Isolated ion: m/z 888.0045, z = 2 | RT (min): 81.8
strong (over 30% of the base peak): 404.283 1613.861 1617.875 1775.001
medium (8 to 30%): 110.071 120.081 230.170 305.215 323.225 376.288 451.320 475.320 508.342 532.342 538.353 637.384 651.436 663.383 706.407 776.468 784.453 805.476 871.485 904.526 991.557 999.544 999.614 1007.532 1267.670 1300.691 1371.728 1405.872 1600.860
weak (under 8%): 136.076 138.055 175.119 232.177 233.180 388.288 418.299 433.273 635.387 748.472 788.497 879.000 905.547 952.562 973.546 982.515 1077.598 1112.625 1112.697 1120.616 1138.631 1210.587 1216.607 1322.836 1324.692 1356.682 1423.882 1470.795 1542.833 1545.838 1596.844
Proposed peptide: [+304.2071]-VAGMLQSFEGK[+304.2071]
Certainty: almost certain
Modifications: a TMTpro tag on the N-terminus and a TMTpro tag on K11
Elemental formula: C67[13C]14H133N15[15N]4O22S
Precursor error: +0.0 ppm
Cleavages seen: 10 of 10
Source protein: NADH-ubiquinone oxidoreductase 75 kDa subunit, mitochondrial (Ndufs1, Q66HF1)
Protein positions: 326-336
Organism: Rattus norvegicus
Neutral mass: 1773.994 Da
Order not fixed by the main ion series: none
Assigned peaks: 1775.001: precursor, 404.283: b1, 508.342: y2, 451.320: y1, 871.485: y5, 305.215: intact tag, 1371.728: y10, 663.383: b4, 776.468: b5, 904.526: b6, 475.320: b2, 637.384: y3, 376.288: a1, 1267.670: b9, 999.544: y6, 120.081: imm. F, 1300.691: y9, 784.453: y4, 991.557: b7, 532.342: b3, 1112.625: y7, 635.387: a4, 1120.616: b8-H2O, 982.515: y6-NH3, 879.000: precursor-H2O++, 1138.631: b8, 1324.692: b10, 748.472: a5, 973.546: b7-H2O

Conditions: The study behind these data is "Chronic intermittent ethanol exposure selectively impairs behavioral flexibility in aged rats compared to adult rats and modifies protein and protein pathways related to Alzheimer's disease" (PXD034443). Sample from Rattus norvegicus. The sample: material: hippocampus; time: young adult (8 weeks old at start); tmt mix: ethanol gavage and water gavage rats; fraction: 13. enzyme=trypsin. Source instrument: Q Exactive HF.